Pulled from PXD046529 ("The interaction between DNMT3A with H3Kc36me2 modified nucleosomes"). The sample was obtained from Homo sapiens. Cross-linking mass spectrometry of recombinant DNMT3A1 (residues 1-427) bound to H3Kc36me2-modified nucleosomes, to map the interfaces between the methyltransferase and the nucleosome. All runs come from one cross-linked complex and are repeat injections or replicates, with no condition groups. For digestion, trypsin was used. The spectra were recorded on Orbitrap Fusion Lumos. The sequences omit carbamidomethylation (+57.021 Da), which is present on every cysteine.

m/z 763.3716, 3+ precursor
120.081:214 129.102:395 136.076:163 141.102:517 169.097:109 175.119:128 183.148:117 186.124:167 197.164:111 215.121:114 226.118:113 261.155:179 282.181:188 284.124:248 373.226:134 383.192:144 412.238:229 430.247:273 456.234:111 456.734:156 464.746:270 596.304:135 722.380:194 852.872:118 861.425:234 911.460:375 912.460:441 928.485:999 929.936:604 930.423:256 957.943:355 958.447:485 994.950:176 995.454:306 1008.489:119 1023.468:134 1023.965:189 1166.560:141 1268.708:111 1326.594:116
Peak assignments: imm(F) (120.08), y(1)-H2O+ (129.10), imm(Y) (136.08), y(2)+ (261.16), y(5)+ (596.30), y(7)+ (861.43), y(8)+ (1008.49), y(10)+ (1166.56), y(11)+ (1326.59)
Suggested sequence: K[Acetyl]LM[Oxidation]PLSSFCSAFHQATYNK - 75%; or [Acetyl]-KLM[Oxidation]PLSSFCSAFHQATYNK - 5%
The fragments leave the site open.
Observed mass: 2287.093 Da